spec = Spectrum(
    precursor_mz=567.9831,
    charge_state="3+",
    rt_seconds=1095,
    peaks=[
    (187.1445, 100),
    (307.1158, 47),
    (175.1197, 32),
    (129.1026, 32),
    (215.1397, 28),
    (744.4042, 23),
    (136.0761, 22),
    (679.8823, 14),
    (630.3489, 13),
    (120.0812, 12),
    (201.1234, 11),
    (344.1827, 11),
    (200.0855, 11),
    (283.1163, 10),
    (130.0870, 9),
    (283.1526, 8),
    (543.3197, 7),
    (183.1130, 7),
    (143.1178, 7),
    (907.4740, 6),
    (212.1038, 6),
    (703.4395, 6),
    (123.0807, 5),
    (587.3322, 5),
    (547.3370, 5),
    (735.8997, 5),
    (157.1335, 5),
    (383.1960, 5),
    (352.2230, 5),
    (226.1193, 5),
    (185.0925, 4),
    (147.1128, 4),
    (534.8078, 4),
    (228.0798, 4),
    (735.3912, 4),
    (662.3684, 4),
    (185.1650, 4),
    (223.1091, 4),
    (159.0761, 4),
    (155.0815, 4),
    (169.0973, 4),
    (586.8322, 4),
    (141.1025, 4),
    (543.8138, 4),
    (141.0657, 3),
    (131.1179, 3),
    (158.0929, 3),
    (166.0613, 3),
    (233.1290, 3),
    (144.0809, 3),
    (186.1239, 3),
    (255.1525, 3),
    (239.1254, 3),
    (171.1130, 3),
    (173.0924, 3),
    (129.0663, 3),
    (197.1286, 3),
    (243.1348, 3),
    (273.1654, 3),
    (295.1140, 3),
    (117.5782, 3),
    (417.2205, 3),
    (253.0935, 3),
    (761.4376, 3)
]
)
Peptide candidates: {"TLEVSSPGLDRPFKR": "almost certain"}
Calculated monoisotopic mass: 1700.9210 Da; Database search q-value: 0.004; Protein match: Ribosome maturation factor RimP (yhbC, A0A0K2GJ05); Residues: 81-95; Species: Nitrospira moscoviensis; Peptide ends: one end was not made by the enzyme; Order not fixed by the main ion series: T1-L2, P7-D10, P12-K14
Explained peaks: {"187.1445": "a2", "175.1197": "y1", "215.1397": "b2", "744.4042": "y13^2", "679.8823": "y12^2", "630.3489": "y11^2", "120.0812": "imm F", "344.1827": "b3", "543.3197": "y9^2", "143.1178": "int GL-CO", "703.4395": "y5", "587.3322": "y10^2+i", "547.3370": "y4", "383.1960": "int PGLD", "352.2230": "y5^2", "185.0925": "int SP", "534.8078": "y9-NH3^2", "155.0815": "int PG", "586.8322": "y10^2", "158.0929": "y1-NH3", "171.1130": "int GL", "197.1286": "b2-H2O", "243.1348": "int LE"}

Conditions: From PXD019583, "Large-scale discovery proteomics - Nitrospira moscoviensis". Biological source: Nitrospira moscoviensis. Experimental condition: strain: M-1; genome: NZ_CP011801.1; material: cells; medium: NOB mineral salts medium with nitrite; setting: membrane bioreactor, steady state; extract: membrane protein fraction (DDM solubilised). Digestion of the proteins employed trypsin. The mass spectrometer was Q Exactive.